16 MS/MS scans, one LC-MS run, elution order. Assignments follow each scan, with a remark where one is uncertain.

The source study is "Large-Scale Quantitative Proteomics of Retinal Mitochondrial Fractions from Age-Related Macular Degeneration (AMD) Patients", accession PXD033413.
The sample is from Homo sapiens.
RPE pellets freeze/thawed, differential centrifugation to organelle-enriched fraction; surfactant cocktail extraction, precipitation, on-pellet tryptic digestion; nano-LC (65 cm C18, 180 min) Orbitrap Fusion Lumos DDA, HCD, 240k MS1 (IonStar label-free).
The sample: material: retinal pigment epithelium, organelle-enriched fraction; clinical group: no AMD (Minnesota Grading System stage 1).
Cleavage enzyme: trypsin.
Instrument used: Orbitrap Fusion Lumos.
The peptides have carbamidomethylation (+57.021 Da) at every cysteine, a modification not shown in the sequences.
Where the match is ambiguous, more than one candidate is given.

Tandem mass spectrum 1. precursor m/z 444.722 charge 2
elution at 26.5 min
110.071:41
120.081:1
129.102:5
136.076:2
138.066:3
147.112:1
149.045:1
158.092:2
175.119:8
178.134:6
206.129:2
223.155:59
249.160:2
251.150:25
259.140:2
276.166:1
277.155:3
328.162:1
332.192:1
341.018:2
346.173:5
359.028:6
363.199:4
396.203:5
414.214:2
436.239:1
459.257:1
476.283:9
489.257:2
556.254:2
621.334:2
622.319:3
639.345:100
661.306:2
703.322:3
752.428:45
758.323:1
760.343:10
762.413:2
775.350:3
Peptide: KGFMYSR - 90%
Modified residues: none | Backbone bonds with an ion: 4 of 6 | Measured neutral mass: 887.429 Da
Explained peaks: F immonium = 120.081, Y immonium = 136.076, y1-NH3 = 158.092, y1 = 175.119, y4 = 556.254, y5 = 703.322, y6 = 760.343
Likely also present: HIYLSTR/2 at m/z 445.25, with b2 = 251.150, y2 = 276.166, y3 = 363.199, b3 = 414.214, y4 = 476.283, y5 = 639.345, y6 = 752.428

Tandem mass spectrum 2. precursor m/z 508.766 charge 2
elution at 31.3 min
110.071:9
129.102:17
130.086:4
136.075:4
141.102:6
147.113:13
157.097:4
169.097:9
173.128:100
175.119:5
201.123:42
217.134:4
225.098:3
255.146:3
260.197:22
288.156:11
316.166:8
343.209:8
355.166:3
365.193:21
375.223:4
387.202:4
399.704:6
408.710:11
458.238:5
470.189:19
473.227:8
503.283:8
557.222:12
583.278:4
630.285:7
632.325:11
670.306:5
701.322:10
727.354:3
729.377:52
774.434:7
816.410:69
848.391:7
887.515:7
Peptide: SLSPEQDIK - 99%
Modified residues: none | Backbone bonds with an ion: 7 of 8 | Measured neutral mass: 1015.517 Da
Explained peaks: y1-H2O = 129.102, y1-NH3 = 130.086, y1 = 147.113, a2 = 173.128, b2 = 201.123, y2 = 260.197, b3 = 288.156, y6++ = 365.193, y3 = 375.223, y7-H2O++ = 399.704, y7++ = 408.710, internal PEQD = 470.189, y4 = 503.283, y5 = 632.325, y6 = 729.377, y7 = 816.410

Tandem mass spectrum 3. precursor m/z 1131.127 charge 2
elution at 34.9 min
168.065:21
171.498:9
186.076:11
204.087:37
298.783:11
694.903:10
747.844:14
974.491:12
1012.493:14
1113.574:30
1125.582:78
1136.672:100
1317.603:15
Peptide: LYGLILMSSFIFLSDTLSLK - 60%
Measured neutral mass: 2260.239 Da
Explained peaks: b10 = 1125.582, y10 = 1136.672

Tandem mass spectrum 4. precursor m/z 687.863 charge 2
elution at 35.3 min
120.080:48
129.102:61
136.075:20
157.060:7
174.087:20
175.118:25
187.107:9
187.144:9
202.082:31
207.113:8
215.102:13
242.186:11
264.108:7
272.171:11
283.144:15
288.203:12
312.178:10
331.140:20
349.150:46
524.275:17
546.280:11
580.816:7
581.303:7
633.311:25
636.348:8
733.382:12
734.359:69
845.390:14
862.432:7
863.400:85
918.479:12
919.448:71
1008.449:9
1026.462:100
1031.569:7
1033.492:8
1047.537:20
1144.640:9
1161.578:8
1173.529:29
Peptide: DVLKGESAASEIR - 99%
Modified residues: none | Backbone bonds with an ion: 7 of 12 | Measured neutral mass: 1373.711 Da
Explained peaks: y1 = 175.118, a2 = 187.107, b2 = 215.102, y2 = 288.203, y10++ = 524.275, y11++ = 580.816, y7 = 733.382, y8 = 862.432, y9 = 919.448, y10 = 1047.537
Likely also present: NSFYETSSFHR/2 at m/z 687.81, with b2 = 202.082, y2 = 312.178, b3 = 349.150, y4 = 546.280, y5 = 633.311, y6 = 734.359, y7 = 863.400, y8 = 1026.462, y9 = 1173.529

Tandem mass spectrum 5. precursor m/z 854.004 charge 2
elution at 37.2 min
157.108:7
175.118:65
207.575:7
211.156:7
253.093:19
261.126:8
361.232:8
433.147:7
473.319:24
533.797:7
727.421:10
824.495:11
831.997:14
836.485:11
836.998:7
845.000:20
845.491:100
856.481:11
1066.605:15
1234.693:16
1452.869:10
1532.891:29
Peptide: no reliable match
Measured neutral mass: 1705.993 Da

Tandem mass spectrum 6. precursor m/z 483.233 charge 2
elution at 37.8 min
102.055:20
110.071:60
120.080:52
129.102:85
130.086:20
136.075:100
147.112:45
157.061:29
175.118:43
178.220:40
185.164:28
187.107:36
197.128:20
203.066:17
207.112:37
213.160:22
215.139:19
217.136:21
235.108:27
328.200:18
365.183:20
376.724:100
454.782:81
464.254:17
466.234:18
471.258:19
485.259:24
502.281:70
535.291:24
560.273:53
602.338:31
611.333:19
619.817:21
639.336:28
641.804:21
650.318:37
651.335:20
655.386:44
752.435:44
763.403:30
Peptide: SDLDAVSMK - 90%
Modified residues: none | Backbone bonds with an ion: 6 of 8 | Measured neutral mass: 964.451 Da
Explained peaks: y1-H2O = 129.102, y1-NH3 = 130.086, y1 = 147.112, b2 = 203.066, y3 = 365.183, y4 = 464.254, y5 = 535.291, y6 = 650.318, y7 = 763.403

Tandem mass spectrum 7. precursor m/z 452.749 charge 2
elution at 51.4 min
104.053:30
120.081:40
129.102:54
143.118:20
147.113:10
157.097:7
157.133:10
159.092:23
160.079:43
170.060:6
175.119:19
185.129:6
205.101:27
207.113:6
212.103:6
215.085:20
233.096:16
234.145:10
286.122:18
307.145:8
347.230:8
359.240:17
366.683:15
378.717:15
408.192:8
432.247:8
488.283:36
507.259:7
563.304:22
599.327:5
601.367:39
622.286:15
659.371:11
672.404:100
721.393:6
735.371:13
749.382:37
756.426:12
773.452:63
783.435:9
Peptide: MTALELAR - 99%
Modified residues: none | Backbone bonds with an ion: 6 of 7 | Measured neutral mass: 903.483 Da
Explained peaks: M immonium = 104.053, internal AL-CO = 157.133, y1 = 175.119, internal AL = 185.129, a2 = 205.101, b2-H2O = 215.085, b2 = 233.096, b3-H2O = 286.122, y3 = 359.240, y7-NH3++ = 378.717, y4 = 488.283, y5 = 601.367, y6 = 672.404, y7-NH3 = 756.426, y7 = 773.452

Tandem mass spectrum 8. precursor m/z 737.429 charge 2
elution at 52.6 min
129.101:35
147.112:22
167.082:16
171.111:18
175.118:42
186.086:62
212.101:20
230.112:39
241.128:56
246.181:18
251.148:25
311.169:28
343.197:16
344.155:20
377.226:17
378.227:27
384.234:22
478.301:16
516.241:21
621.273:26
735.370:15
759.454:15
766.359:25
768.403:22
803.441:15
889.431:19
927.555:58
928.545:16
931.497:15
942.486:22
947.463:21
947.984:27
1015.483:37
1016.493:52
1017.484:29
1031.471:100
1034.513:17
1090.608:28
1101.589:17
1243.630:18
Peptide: LNRYPASSLVVVR - 90%
Modified residues: none | Backbone bonds with an ion: 6 of 12 | Measured neutral mass: 1472.843 Da
Explained peaks: y1 = 175.118, b3 = 384.234, y7 = 759.454, b8 = 889.431, y9 = 927.555, y10 = 1090.608, b10 = 1101.589

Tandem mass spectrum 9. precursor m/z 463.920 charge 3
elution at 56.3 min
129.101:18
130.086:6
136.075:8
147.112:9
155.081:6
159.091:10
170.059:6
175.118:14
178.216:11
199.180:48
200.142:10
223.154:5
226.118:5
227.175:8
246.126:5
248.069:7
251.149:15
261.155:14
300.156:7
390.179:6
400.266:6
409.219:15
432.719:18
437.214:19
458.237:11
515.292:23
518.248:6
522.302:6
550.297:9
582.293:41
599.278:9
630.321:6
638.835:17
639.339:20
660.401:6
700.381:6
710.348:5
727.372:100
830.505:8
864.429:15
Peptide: IIHLEGSYRSSK - 90%
Modified residues: none | Backbone bonds with an ion: 4 of 11 | Measured neutral mass: 1388.738 Da
Explained peaks: y1-H2O = 129.101, y1-NH3 = 130.086, Y immonium = 136.075, y1 = 147.112, a2 = 199.180, internal IH-CO = 223.154, b2 = 227.175, internal IH = 251.149, internal LEG = 300.156, internal HLEG = 437.214, y10++ = 582.293, y11-NH3++ = 630.321, y11++ = 638.835, y11++ isotope = 639.339, y6-NH3 = 710.348, y6 = 727.372

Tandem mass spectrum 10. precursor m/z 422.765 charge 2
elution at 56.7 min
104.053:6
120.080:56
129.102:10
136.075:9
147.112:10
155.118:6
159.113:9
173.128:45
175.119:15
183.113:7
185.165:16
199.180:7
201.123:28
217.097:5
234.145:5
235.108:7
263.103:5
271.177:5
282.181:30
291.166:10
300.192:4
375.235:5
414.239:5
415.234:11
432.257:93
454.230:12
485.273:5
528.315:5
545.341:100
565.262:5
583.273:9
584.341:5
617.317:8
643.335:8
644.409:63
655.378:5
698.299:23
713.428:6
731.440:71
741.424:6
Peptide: LSVIGSIR - 99%
Modified residues: none | Backbone bonds with an ion: 6 of 7 | Measured neutral mass: 843.515 Da
Explained peaks: a2 = 173.128, y1 = 175.119, b2-H2O = 183.113, b2 = 201.123, y2-NH3 = 271.177, b3-H2O = 282.181, b3 = 300.192, y3 = 375.235, y4-NH3 = 415.234, y4 = 432.257, y5-NH3 = 528.315, y5 = 545.341, y6 = 644.409, y7-H2O = 713.428, y7 = 731.440

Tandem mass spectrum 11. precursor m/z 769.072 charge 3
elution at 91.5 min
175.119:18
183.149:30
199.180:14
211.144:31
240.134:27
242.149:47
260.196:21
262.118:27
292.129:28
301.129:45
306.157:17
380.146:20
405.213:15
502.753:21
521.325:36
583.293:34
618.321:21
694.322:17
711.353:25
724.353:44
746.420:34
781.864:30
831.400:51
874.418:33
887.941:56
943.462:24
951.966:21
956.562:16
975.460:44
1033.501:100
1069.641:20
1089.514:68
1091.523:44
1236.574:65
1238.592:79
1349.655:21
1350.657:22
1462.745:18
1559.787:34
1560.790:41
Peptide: KFNVEKPLIFNTYQCYLK - 99%
Modified residues: only the fixed ones | Backbone bonds with an ion: 11 of 17 | Measured neutral mass: 2304.194 Da
Explained peaks: y2 = 260.196, y4 = 583.293, b5 = 618.321, y5-NH3 = 694.322, y5 = 711.353, b6 = 746.420, y6 = 874.418, b8 = 956.562, y7 = 975.460, b9 = 1069.641, y8 = 1089.514, y9 = 1236.574, y10 = 1349.655, y10 isotope = 1350.657, y11 = 1462.745, y12 = 1559.787, y12 isotope = 1560.790

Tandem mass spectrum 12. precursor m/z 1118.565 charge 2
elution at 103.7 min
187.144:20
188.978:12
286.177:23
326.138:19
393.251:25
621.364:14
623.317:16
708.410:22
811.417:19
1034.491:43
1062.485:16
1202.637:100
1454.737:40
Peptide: TIAYGYIHDPSGGPVSLDFVK - 90%
Modified residues: none | Backbone bonds with an ion: 5 of 20 | Measured neutral mass: 2235.115 Da
Explained peaks: a2 = 187.144, b3 = 286.177, y3 = 393.251, y5 = 621.364, b9 = 1034.491, y12 = 1202.637, y14 = 1454.737

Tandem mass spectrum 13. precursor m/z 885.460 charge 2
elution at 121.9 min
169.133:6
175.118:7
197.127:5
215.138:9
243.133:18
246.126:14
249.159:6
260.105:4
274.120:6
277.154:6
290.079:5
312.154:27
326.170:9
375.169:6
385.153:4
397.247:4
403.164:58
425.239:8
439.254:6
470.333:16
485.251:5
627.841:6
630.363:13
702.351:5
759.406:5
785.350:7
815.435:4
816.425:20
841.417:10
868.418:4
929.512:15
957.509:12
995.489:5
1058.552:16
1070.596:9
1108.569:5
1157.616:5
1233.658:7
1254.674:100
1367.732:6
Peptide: LECLPVELGECPLLK - 99%
Modified residues: only the fixed ones | Backbone bonds with an ion: 10 of 14 | Measured neutral mass: 1768.905 Da
Explained peaks: internal PV-CO = 169.133, internal PV = 197.127, a2 = 215.138, b2 = 243.133, internal CL-CO = 246.126, internal CL = 274.120, internal EC = 290.079, internal PVE = 326.170, a3 = 375.169, b3-H2O = 385.153, b3 = 403.164, internal LPVE = 439.254, y4 = 470.333, y11++ = 627.841, y5 = 630.363, y6 = 759.406, y7 = 816.425, b7 = 841.417, y8 = 929.512, y9 = 1058.552, y10 = 1157.616, y11 = 1254.674

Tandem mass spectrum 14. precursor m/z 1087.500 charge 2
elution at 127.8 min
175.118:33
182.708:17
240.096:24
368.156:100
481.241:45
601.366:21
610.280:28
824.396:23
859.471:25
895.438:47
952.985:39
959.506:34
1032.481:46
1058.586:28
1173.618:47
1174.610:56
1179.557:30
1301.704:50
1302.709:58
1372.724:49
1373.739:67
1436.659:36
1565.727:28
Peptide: [-17.0265]-QQQLEQEQFHAFEEMIR - 99%
Modified residues: cyclisation to pyroglutamate on the N-terminus | Backbone bonds with an ion: 10 of 16 | Measured neutral mass: 2172.985 Da
Explained peaks: y1 = 175.118, b2 = 240.096, b3 = 368.156, b4 = 481.241, b5 = 610.280, y6 = 824.396, y7 = 895.438, y8 = 1032.481, y9 = 1179.557, y11 = 1436.659

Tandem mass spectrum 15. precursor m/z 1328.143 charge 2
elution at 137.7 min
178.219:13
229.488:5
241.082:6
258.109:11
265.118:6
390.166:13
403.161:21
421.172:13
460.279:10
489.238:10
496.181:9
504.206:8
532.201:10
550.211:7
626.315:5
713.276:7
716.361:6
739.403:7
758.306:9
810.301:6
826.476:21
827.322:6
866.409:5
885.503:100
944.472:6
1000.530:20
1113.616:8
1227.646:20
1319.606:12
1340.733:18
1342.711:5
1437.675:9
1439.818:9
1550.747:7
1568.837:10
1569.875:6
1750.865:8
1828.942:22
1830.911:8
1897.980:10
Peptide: EYQEYNPYEVLNLDPGATVAEIK - 99%
Modified residues: none | Backbone bonds with an ion: 12 of 22 | Measured neutral mass: 2654.271 Da
Explained peaks: internal QE = 258.109, a2 = 265.118, internal PYE = 390.166, b3-H2O = 403.161, b3 = 421.172, y4 = 460.279, internal PYEV = 489.238, internal EYNP = 504.206, b4-H2O = 532.201, b4 = 550.211, b5 = 713.276, internal PYEVLN = 716.361, b6-NH3 = 810.301, b6 = 827.322, y9 = 885.503, y10 = 1000.530, y11 = 1113.616, y12 = 1227.646, parent-NH3++ = 1319.606, y13 = 1340.733, y14 = 1439.818, y15 = 1568.837, y17 = 1828.942

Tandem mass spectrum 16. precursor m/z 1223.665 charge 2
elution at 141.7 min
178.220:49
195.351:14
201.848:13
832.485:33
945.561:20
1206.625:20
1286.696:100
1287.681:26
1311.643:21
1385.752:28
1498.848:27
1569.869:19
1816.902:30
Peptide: FIQEPYVALVPEDIPAGSIIFK - 90%
Modified residues: none | Backbone bonds with an ion: 6 of 21 | Measured neutral mass: 2445.315 Da
Explained peaks: y8 = 832.485, y9 = 945.561, y12 = 1286.696, y13 = 1385.752, y14 = 1498.848, y15 = 1569.869